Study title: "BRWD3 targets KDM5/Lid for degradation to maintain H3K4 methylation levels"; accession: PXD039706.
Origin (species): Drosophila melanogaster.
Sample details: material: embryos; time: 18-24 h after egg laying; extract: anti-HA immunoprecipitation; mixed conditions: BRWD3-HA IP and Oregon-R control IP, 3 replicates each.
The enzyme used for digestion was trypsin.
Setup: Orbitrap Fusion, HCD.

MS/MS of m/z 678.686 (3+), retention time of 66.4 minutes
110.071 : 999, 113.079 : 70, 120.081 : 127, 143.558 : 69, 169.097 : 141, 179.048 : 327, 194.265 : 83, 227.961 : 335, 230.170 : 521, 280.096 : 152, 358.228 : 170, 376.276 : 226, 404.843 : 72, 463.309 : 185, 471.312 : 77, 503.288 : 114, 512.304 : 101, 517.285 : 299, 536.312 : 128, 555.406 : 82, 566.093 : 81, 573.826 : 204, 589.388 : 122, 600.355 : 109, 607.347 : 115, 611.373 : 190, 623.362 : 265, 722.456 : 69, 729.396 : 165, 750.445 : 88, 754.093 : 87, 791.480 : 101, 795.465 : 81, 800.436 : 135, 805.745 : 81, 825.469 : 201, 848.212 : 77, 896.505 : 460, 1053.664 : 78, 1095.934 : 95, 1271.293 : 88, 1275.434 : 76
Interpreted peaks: y_1 +C[+57.0215] 179.048; y_2 +T 280.096; b_1 +[+229.1629]-Q 358.228; b_3 +PG 512.304; b_4 +V 611.373; b_6 +VD 825.469; b_7 +A 896.505; b_8++ +H 517.285; b_9++ +L 573.826; b_10++ +V 623.362; Imm-H 110.071; cleaved tag 230.170
Match: [+229.1629]-QPGVVDAHLVMHQLTC[+57.0215] (secure)
Modified residues: a TMT 6/10/11-plex tag on the N-terminus and carbamidomethylation on C16 | Matched intensity: 54% | Backbone bonds with an ion: 10 of 15 | Peptide ends: one end was not made by the enzyme | Order not fixed by the main ion series: P2-G3, V5-D6, M11-L14